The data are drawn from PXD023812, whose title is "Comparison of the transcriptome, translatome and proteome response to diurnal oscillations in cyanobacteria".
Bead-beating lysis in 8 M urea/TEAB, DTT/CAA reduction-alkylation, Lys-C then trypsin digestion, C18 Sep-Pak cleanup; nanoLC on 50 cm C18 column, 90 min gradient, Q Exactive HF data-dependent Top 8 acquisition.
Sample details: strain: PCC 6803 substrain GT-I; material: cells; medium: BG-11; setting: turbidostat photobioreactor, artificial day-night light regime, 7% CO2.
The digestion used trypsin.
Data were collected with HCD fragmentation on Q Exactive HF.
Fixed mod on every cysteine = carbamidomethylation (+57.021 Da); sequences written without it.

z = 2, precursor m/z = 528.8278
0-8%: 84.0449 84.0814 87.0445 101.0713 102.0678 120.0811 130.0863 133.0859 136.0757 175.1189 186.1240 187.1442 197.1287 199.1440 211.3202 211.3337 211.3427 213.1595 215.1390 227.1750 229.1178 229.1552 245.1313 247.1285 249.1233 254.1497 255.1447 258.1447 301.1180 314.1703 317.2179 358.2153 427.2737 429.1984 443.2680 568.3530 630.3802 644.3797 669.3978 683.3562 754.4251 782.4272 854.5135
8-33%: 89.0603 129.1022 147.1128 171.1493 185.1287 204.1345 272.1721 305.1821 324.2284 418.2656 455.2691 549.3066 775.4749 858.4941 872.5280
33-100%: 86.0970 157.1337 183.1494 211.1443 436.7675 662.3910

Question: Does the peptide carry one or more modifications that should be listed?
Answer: No reportable modification.

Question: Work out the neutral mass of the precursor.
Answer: Multiplying (m/z − 1.00728) by 2 gives a neutral mass of 1055.641 Da.

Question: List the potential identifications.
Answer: AIPIIMLTGK, firm, 99%

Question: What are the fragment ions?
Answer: y8++ at 436.7675, y6 at 662.3910, int(IP-CO) at 183.1494, a2 at 157.1337, immonium L/I at 86.0970, int(IP) at 211.1443, y8 at 872.5280, y5 at 549.3066, y7 at 775.4749, b2 at 185.1287, y3 at 305.1821, int(IPI) at 324.2284, y4 at 418.2656, y1-H2O at 129.1022, int(PIIM) at 455.2691, y2 at 204.1345, y1 at 147.1128, immonium K-NH3 at 84.0814, y1-NH3 at 130.0863, int(IM) at 245.1313, int(PIIML) at 568.3530, int(IIM) at 358.2153, int(II) at 227.1750, int(LT) at 215.1390, y8-H2O at 854.5135, int(PIIMLT) at 669.3978, int(LT-CO) at 187.1442, y2-H2O at 186.1240, y6-H2O at 644.3797, int(LT-H2O) at 197.1287

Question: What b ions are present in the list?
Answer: b2.

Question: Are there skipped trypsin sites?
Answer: No missed sites.